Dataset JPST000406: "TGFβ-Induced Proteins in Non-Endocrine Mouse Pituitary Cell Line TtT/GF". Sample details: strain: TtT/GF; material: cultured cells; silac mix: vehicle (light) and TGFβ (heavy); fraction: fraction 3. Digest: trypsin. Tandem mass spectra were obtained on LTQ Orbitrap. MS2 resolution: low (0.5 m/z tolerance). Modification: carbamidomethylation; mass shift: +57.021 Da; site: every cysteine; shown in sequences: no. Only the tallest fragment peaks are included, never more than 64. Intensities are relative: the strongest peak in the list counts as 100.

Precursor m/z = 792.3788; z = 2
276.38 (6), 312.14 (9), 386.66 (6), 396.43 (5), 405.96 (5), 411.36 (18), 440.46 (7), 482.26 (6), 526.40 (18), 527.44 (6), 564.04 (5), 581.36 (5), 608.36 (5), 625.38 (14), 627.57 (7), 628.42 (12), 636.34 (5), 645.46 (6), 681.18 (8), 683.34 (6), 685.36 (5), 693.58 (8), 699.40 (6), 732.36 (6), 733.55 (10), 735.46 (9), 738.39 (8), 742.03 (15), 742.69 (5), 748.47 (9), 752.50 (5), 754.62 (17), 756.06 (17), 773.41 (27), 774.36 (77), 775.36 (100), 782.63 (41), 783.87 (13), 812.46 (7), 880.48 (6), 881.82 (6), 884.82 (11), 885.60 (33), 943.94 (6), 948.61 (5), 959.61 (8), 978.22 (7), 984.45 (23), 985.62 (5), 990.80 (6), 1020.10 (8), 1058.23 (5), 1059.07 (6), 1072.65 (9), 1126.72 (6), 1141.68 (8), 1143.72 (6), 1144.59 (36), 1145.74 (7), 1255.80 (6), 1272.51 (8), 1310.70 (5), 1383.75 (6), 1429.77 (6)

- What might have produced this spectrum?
  TPLQCVMEVDTER[Label:13C(6)]
Assignment confidence: very strong, 99%

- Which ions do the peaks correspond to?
  312.14 -> b(3), 411.36 -> y(3), 440.46 -> b(4), 526.40 -> y(4), 527.44 -> y(4) M+1, 608.36 -> y(5)-NH3, 625.38 -> y(5), 693.58 -> y(11)²⁺, 699.40 -> b(6), 742.03 -> y(12)²⁺, 754.62 -> y(6), 812.46 -> b(7)-H2O, 885.60 -> y(7), 959.61 -> b(8), 984.45 -> y(8), 985.62 -> y(8) M+1, 1126.72 -> y(9)-H2O, 1144.59 -> y(9), 1145.74 -> y(9) M+1, 1272.51 -> y(10)

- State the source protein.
  ATP-binding cassette sub-family F member 2 (Abcf2, Q99LE6), residues 162 to 174.

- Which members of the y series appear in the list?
  y3, y4, y5, y6, y7, y8, y9, y10, y11 and y12.

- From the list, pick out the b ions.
  b3, b4, b6 and b8.